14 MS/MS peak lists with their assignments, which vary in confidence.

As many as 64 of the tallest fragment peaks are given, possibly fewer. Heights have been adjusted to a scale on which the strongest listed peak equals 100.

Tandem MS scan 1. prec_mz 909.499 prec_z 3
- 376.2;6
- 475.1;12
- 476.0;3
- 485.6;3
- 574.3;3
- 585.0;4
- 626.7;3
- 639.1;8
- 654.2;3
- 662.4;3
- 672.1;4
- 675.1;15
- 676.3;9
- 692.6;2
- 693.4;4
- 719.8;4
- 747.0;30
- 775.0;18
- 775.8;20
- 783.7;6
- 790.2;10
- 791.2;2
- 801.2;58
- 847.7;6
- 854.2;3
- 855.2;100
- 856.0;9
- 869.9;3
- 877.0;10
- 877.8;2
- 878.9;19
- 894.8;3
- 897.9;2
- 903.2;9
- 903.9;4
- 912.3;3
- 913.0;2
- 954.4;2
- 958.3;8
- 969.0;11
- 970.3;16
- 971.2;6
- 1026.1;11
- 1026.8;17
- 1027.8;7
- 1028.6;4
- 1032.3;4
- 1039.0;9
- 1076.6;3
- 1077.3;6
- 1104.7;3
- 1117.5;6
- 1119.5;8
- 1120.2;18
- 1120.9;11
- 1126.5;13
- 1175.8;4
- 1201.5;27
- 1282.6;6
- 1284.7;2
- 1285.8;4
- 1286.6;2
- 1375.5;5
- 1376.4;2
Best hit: [+229.1629]-RGAGTP[+15.9949]GQPGQVSQQELDTVVK[+229.1629] (70%)
Explained peaks: {"y1": 376.2, "y2": 475.1, "y3": 574.3, "y4": 675.1, "y5": 790.2, "y7": 1032.3, "y10": 1375.5, "y14^2+": 878.9, "b5": 672.1, "b8": 970.3, "b8^2+": 485.6, "b11^2+": 626.7, "b13^2+": 719.8, "b14^2+": 783.7, "b15^2+": 847.7, "b16^2+": 912.3, "b17^2+": 969.0, "b18^2+": 1026.8, "b20^2+": 1126.5, "b21^2+": 1175.8, "b5-H2O": 654.2, "y6 or b16-H2O^2+": 903.2, "y2 isotope": 476.0, "y5 isotope": 791.2, "y10 isotope": 1376.4}

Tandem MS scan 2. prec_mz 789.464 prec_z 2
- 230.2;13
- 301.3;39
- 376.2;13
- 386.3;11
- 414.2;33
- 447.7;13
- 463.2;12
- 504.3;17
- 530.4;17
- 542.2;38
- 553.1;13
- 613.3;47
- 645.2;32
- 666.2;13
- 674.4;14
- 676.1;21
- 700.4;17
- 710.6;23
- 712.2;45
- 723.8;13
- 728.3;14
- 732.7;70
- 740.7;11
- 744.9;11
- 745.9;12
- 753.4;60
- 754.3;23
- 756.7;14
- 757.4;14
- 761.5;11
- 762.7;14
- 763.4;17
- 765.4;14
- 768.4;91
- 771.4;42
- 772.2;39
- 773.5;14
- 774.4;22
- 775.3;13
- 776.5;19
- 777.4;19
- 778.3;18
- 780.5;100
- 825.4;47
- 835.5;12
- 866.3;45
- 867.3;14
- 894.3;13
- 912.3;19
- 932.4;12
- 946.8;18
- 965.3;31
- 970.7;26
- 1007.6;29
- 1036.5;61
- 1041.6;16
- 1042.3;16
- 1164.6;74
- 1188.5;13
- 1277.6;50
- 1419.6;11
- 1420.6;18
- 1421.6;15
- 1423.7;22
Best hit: [+229.1629]-AIQAVLSLYASGR (99%)
Molecular formula: C68[13C]4H121N18[15N]O20 | Matched intensity: 48%
Explained peaks: {"y5": 553.1, "y6": 666.2, "y7": 753.4, "y8": 866.3, "y9": 965.3, "y10": 1036.5, "y11": 1164.6, "y12": 1277.6, "b1": 301.3, "b2": 414.2, "b3": 542.2, "b4": 613.3, "b5": 712.2, "b6": 825.4, "b7": 912.3, "b9": 1188.5, "b8-H2O": 1007.6, "a2": 386.3, "p-H2O^2+": 780.5, "y7 isotope": 754.3, "y8 isotope": 867.3}

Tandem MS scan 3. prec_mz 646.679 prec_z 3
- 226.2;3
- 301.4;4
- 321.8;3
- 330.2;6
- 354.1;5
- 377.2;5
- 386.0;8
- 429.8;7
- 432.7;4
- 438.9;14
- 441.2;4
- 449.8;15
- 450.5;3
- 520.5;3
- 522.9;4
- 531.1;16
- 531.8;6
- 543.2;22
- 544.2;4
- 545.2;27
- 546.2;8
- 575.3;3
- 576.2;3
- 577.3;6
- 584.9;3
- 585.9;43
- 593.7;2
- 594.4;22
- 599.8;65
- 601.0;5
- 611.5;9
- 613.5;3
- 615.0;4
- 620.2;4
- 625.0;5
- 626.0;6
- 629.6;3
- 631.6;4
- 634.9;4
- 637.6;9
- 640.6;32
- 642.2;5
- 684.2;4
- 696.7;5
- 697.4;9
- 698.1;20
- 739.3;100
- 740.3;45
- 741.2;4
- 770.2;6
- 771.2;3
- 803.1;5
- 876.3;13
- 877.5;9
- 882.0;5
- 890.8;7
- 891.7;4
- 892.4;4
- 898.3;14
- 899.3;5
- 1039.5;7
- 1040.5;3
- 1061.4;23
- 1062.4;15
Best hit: [+229.1629]-GSGNPQQYHPVPLTGR with an M+1 precursor (99%)
Molecular formula: C82[13C]4H134N25[15N]O25 | Matched intensity: 66%
Explained peaks: {"y5": 543.2, "y7": 739.3, "y8": 876.3, "y8^2+": 438.9, "y9": 1039.5, "y12^2+": 696.7, "b4": 545.2, "b6": 770.2, "b7": 898.3, "b7^2+": 449.8, "b8": 1061.4, "b8^2+": 531.1, "b9^2+": 599.8, "b11^2+": 698.1, "b15^2+": 882.0, "p-H2O^3+": 640.6, "y5 isotope": 544.2, "b4 isotope": 546.2, "y7 isotope": 740.3, "b6 isotope": 771.2, "y8 isotope": 877.5, "b7 isotope": 899.3, "y9 isotope": 1040.5, "b8 isotope": 1062.4}

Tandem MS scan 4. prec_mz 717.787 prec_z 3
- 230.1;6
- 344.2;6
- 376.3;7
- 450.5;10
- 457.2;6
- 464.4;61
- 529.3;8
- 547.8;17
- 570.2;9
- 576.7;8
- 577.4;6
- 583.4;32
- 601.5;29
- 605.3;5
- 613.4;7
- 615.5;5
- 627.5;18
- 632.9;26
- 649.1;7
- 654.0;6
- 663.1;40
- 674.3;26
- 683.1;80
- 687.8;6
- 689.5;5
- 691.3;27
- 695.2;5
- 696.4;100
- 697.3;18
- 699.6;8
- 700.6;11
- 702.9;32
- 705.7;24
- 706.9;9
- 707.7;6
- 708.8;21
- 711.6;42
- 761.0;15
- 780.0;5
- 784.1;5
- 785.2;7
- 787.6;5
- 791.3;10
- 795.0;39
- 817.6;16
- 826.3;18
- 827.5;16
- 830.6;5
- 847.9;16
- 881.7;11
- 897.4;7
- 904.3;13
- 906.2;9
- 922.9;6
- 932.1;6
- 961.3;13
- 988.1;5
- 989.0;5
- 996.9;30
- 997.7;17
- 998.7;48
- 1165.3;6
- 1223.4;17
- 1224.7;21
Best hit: [+229.1629]-NLLK[+229.1629]PQTAPVIQTLR with an M+1 precursor (99%)
Molecular formula: C92[13C]8H174N24[15N]2O25 | Matched intensity: 33% | From protein: Polyamine-transporting ATPase 13A2 (Atp13a2, Q9CTG6) | Residues: 719-733
Explained peaks: {"y7": 826.3, "y8": 897.4, "y9": 998.7, "y11": 1223.4, "y12^2+": 791.3, "y13^2+": 847.9, "y14^2+": 904.3, "b1": 344.2, "b2": 457.2, "b3": 570.2, "b4^2+": 464.4, "b6^2+": 576.7, "b7^2+": 627.5, "b8^2+": 663.1, "b10^2+": 761.0, "b11^2+": 817.6, "b12^2+": 881.7, "b13^2+": 932.1, "b13-H2O^2+": 922.9, "b9-NH3^2+ or b9-H2O^2+": 702.9}

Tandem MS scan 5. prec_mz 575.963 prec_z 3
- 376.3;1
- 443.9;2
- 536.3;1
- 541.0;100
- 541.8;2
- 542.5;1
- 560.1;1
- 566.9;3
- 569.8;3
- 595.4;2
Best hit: [+229.1629]-TEPTDISESC[+57.0215]K[+229.1629] with an M+1 precursor (45%)
Explained peaks: {"b9^2+": 595.4, "p-H2O^3+": 569.8}

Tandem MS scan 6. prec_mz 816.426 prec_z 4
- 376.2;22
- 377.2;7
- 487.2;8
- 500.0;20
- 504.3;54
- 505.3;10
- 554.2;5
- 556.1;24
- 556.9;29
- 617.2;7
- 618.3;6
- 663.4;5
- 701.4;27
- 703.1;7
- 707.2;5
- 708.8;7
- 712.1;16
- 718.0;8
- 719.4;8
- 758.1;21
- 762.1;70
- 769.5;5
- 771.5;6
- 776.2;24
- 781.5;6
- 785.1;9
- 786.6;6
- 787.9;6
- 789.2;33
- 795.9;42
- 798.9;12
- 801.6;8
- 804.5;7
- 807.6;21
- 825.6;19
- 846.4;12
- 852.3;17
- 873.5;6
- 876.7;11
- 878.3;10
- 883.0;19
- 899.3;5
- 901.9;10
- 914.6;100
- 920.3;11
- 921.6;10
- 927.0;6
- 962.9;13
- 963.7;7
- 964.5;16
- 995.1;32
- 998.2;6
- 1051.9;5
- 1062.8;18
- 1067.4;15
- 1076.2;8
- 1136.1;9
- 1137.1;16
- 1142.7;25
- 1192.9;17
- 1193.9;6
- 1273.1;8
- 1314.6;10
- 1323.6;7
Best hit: [+229.1629]-EHAFNIGLPDNIVNC[+57.0215]AEFLC[+57.0215]TLQK[+229.1629] with an M+1 precursor (80%); [+229.1629]-EHAFNIGLPDNIVN[+0.9840]C[+57.0215]AEFLC[+57.0215]TLQK[+229.1629] (15%)
The extra dalton could be deamidation or an isotope peak.
From protein: Zinc finger protein 277 (Znf277, E9Q6D6) | Residues: 323-346
Explained peaks (first sequence): {"y1": 376.2, "y2": 504.3, "y5": 878.3, "y16^2+": 1076.2, "b7^2+": 500.0, "b10": 1323.6, "b11^2+": 719.4, "b12^2+": 776.2, "b13^2+": 825.6, "b16^2+": 998.2, "b17^2+": 1062.8, "b18^2+": 1136.1, "b19^2+": 1192.9, "b20^2+": 1273.1, "y4-NH3": 701.4, "b14-H2O^2+": 873.5, "y1 isotope": 377.2, "y2 isotope": 505.3}

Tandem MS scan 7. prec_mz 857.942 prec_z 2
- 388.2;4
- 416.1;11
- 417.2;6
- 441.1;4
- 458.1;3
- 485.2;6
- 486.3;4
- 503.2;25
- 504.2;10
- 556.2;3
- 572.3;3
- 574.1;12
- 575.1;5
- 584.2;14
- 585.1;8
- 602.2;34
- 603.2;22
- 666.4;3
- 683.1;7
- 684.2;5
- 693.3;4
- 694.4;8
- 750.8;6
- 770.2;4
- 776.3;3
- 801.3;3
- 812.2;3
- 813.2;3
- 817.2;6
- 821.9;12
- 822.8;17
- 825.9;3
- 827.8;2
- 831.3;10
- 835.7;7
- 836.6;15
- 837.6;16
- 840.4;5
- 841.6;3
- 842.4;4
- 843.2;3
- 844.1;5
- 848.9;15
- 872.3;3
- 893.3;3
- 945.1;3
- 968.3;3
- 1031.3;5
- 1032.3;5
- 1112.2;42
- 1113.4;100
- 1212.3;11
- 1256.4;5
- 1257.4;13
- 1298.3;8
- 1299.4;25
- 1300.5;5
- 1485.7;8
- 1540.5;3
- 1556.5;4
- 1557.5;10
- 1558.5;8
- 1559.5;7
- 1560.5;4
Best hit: [+229.1629]-WSVPATC[+57.0215]PQPWR with an M+1 precursor (98%)
Molecular formula: C76[13C]4H117N20[15N]O19S | Matched intensity: 31% | From protein: Ectoderm-neural cortex protein 1 (Enc1, O35709) | Residues: 472-483
Explained peaks: {"y3": 458.1, "y5": 683.1, "y9": 1112.2, "y11": 1298.3, "b1": 416.1, "b2": 503.2, "b3": 602.2, "b5": 770.2, "b7": 1031.3, "b9": 1256.4, "y3-NH3": 441.1, "b2-H2O": 485.2, "b3-H2O": 584.2, "a1": 388.2, "a3": 574.1, "b2 isotope": 504.2}

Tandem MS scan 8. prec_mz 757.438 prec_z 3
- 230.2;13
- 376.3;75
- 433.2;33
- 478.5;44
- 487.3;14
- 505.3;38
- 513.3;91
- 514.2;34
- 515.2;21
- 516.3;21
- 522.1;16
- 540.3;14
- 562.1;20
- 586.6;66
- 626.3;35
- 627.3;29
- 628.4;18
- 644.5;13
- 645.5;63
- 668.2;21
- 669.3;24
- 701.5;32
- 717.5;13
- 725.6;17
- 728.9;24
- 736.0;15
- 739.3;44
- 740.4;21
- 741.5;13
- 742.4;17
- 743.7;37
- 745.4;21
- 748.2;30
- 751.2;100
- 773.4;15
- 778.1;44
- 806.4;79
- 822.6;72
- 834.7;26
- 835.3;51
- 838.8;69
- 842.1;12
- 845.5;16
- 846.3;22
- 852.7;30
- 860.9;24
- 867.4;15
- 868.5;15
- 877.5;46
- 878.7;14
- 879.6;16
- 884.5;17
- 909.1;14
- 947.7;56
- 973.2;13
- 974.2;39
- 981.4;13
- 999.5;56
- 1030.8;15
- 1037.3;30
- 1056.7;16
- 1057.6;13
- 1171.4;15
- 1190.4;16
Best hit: [+229.1629]-NGDGSLSISEVLQLLHK[+229.1629] with an M+2 precursor (98%)
Molecular formula: C94[13C]8H172N24[15N]2O31 | Matched intensity: 25% | From protein: 1-phosphatidylinositol 4,5-bisphosphate phosphodiesterase eta-2 (Plch2, A2AP18) | Residues: 258-274
Explained peaks: {"y1": 376.3, "y2": 513.3, "y3": 626.3, "y4": 739.3, "y5": 867.4, "y7^2+": 540.3, "y11^2+": 748.2, "y14^2+": 877.5, "b6": 773.4, "b8^2+": 487.3, "b12^2+": 701.5, "a6": 745.4, "y2 isotope": 514.2, "y4 isotope": 740.4}

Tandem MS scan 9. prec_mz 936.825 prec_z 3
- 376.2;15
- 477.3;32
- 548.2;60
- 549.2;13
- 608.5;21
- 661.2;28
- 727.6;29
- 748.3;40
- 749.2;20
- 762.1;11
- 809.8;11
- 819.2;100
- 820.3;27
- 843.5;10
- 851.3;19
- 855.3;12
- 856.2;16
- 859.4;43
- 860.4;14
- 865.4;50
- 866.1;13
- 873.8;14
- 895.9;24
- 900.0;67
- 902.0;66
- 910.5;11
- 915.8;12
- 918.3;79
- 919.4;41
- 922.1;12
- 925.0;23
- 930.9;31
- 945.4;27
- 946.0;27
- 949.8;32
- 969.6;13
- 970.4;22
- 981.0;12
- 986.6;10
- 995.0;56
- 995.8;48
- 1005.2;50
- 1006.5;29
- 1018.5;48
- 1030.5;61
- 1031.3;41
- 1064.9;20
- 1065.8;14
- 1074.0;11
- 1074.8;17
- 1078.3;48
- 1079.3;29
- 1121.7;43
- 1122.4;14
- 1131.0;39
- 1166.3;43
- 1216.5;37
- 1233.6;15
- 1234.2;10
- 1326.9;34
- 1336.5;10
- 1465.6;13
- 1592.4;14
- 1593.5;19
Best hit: [+229.1629]-LGC[+57.0215]TTGVSPSFQQHC[+57.0215]VASLATK[+229.1629] with an M+1 precursor (99%)
Molecular formula: C115[13C]8H201N31[15N]2O37S2 | Matched intensity: 53% | From protein: Inositol-tetrakisphosphate 1-kinase (Itpk1, Q8BYN3) | Residues: 394-415
Explained peaks: {"y1": 376.2, "y2": 477.3, "y3": 548.2, "y5": 748.3, "y8": 1078.3, "y12^2+": 809.8, "y14^2+": 902.0, "y21^2+": 1233.6, "b5": 762.1, "b8": 1005.2, "b11": 1336.5, "b14^2+": 865.4, "b17^2+": 1030.5, "b19^2+": 1131.0, "b20^2+": 1166.3, "b21^2+": 1216.5, "b14-H2O^2+": 856.2, "b4 or y4": 661.2, "y6 or b6": 819.2, "y7 or b7": 918.3, "y15^2+ or b15^2+": 945.4, "y16^2+ or b16^2+": 995.0, "b18-H2O^2+ or y18-H2O^2+": 1064.9, "b18^2+ or y18^2+": 1074.0, "y3 isotope": 549.2, "y5 isotope": 749.2, "y8 isotope": 1079.3}

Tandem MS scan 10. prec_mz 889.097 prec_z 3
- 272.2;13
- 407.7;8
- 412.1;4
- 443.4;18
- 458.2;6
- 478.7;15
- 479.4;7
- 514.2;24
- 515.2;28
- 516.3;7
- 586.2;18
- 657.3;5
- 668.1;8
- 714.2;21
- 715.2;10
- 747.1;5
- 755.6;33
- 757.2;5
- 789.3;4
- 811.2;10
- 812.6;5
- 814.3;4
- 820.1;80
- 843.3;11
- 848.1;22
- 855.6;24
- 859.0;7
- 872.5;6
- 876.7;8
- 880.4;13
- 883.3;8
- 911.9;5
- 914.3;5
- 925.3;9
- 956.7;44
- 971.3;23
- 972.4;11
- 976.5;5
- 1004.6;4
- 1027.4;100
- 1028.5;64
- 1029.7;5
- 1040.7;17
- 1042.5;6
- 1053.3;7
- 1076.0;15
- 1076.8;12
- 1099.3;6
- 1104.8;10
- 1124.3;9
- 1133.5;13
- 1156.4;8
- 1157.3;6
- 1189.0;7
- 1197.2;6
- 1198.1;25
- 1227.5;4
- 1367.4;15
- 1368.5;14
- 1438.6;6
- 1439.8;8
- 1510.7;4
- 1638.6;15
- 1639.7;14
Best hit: [+229.1629]-AAAAGGEGAAAPGEQAGGAGAEGAAGGEPR (99%)
Molecular formula: C105[13C]4H174N35[15N]O42 | Matched intensity: 80% | From protein: Myristoylated alanine-rich C-kinase substrate (Marcks, P26645) | Residues: 190-219
Explained peaks: {"y2": 272.2, "y4": 458.2, "y5": 515.2, "y6": 586.2, "y7": 657.3, "y8": 714.2, "y9": 843.3, "y10": 914.3, "y11": 971.3, "y12": 1042.5, "y13": 1099.3, "y14": 1156.4, "y15": 1227.5, "y19": 1638.6, "y19^2+": 820.1, "y20^2+": 855.6, "y26^2+": 1076.8, "b4": 514.2, "b7": 757.2, "b8": 814.3, "b10": 956.7, "b10^2+": 478.7, "b11": 1027.4, "b15": 1438.6, "b16^2+": 755.6, "b18^2+": 812.6, "b19^2+": 848.1, "b21^2+": 911.9, "b22^2+": 976.5, "b24^2+": 1040.7, "b25^2+": 1076.0, "b26^2+": 1104.8, "b27^2+": 1133.5, "b3 or b9^2+": 443.4, "b12 or b27-H2O^2+": 1124.3, "p-H2O^3+": 883.3, "y5 isotope": 516.3, "y8 isotope": 715.2, "y11 isotope": 972.4, "b11 isotope": 1028.5, "y14 isotope": 1157.3, "y19 isotope": 1639.7}

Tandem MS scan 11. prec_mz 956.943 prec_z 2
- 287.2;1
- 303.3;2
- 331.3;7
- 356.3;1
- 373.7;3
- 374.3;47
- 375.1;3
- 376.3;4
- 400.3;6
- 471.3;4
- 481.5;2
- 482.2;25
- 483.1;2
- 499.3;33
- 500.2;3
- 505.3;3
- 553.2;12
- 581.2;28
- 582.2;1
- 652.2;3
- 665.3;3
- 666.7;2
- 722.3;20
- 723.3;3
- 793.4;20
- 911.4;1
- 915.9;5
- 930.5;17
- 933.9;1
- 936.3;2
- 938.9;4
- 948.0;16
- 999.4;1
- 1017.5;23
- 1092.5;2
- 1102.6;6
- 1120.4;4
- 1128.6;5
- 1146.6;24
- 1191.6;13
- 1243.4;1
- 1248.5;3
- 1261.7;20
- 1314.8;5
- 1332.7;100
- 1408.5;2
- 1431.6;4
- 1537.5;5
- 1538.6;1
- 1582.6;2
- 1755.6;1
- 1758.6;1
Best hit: [+229.1629]-TC[+47.9847]VADESHAGC[+57.0215]EK[+229.1629] (90%)
Molecular formula: C70[13C]8H127N19[15N]2O30S2 | Matched intensity: 75% | From protein: Albumin (ALB, P02769) | Residues: 76-88
Explained peaks: {"y1": 376.3, "y2": 505.3, "y3": 665.3, "y4": 722.3, "y5": 793.4, "y6": 930.5, "y7": 1017.5, "y8": 1146.6, "y9": 1261.7, "y10": 1332.7, "y11": 1431.6, "b1": 331.3, "b2": 482.2, "b3": 581.2, "b4": 652.2, "b8": 1120.4, "b9": 1191.6, "b10": 1248.5, "b12": 1537.5, "y8-H2O": 1128.6, "y10-H2O": 1314.8, "b8-H2O": 1102.6, "a1": 303.3, "a3": 553.2, "p-H2O^2+": 948.0, "b2 isotope": 483.1, "b3 isotope": 582.2, "y4 isotope": 723.3, "b12 isotope": 1538.6}

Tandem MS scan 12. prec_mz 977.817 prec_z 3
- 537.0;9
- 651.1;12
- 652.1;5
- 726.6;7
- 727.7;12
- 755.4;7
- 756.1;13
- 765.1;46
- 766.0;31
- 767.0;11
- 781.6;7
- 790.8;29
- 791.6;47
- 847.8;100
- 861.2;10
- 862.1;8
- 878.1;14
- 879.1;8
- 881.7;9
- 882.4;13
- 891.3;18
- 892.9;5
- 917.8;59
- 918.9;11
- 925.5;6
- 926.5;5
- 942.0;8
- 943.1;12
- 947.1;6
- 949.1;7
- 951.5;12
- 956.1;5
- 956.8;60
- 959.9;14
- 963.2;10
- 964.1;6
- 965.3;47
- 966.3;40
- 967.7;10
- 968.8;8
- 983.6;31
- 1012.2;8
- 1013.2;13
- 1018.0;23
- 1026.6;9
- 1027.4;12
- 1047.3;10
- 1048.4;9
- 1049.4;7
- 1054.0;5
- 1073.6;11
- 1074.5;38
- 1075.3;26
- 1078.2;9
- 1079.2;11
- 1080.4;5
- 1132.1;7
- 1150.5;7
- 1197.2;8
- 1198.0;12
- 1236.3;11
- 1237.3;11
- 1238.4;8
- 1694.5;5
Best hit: [+229.1629]-LC[+57.0215]LGSTSVGGQYGAISALSINNDC[+57.0215]SR with an M+2 precursor (90%)
Molecular formula: C118[13C]4H202N35[15N]O43S2 | Matched intensity: 35% | From protein: Vacuolar protein sorting-associated protein 8 homolog (Vps8, Q0P5W1) | Residues: 186-211
Explained peaks: {"y4": 537.0, "y5": 651.1, "y6": 765.1, "y7": 878.1, "y8": 965.3, "y9": 1078.2, "y11": 1236.3, "y18^2+": 942.0, "b8": 1047.3, "b13^2+": 755.4, "b14^2+": 790.8, "b15^2+": 847.8, "b16^2+": 891.3, "b19^2+": 1026.6, "b22^2+": 1197.2, "y8-H2O": 947.1, "b6 or y7-NH3": 861.2, "y5 isotope": 652.1, "y7 isotope": 879.1}

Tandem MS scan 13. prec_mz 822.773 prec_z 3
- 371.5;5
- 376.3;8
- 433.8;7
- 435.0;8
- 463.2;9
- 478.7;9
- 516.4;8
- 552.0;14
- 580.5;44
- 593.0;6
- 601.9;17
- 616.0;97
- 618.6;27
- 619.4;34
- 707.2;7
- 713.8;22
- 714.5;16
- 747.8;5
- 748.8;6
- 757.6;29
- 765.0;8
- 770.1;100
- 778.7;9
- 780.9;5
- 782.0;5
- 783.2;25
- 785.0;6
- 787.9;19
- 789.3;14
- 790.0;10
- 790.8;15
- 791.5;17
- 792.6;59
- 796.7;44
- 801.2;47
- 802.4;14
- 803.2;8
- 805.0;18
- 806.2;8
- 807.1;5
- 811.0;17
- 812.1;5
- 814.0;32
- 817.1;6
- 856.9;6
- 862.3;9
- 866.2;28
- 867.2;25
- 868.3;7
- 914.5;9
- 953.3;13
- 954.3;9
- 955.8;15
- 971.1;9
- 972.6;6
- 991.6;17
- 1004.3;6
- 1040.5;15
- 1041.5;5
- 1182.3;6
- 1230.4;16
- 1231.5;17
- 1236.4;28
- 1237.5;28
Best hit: [+229.1629]-LW[+31.9898]AHVYAGAPVSSPEYTK[+229.1629] (80%)
Explained peaks: {"y5": 866.2, "y5^2+": 433.8, "y6": 953.3, "y7": 1040.5, "y9": 1236.4, "y9^2+": 618.6, "b6^2+": 516.4, "b8^2+": 580.5, "b9": 1230.4, "b9^2+": 616.0, "b11^2+": 713.8, "b12^2+": 757.6, "b13^2+": 801.2, "y6 isotope": 954.3, "y7 isotope": 1041.5}

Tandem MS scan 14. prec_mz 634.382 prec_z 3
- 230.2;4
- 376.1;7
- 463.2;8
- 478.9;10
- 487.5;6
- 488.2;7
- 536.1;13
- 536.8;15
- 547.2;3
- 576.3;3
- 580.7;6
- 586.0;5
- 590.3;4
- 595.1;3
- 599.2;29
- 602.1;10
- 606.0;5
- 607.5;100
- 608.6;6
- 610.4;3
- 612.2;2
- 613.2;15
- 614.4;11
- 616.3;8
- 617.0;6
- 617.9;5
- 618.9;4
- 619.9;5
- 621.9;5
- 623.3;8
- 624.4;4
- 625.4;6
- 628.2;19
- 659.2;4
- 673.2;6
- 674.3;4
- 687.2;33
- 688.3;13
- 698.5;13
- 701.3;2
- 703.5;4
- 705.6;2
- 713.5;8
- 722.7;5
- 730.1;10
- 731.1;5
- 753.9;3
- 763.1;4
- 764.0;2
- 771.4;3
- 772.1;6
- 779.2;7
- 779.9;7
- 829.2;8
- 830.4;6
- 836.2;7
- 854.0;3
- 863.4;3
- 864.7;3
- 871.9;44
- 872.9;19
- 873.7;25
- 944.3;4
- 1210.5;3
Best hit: [+229.1629]-LNTEIRDVGPLSK[+229.1629] with an M+1 precursor (99%)
Molecular formula: C78[13C]8H148N20[15N]2O25 | Matched intensity: 41% | From protein: Ephrin type-A receptor 4 (Epha4, Q03137) | Residues: 166-178
Explained peaks: {"y1": 376.1, "y2": 463.2, "y3": 576.3, "y4": 673.2, "y5": 730.1, "y6": 829.2, "y7": 944.3, "y9^2+": 607.5, "y12^2+": 779.2, "b4": 687.2, "b6^2+": 478.9, "b7^2+": 536.1, "p-H2O^3+": 628.2, "y4 isotope": 674.3, "b4 isotope": 688.3, "y5 isotope": 731.1}

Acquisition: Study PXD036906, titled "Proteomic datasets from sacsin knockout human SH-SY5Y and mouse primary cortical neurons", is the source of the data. Sample source (organism): Mus musculus. Proteins were subjected to digestion with trypsin. Ions fragmented via CID. The fragment scans are low resolution (about ±0.5 m/z).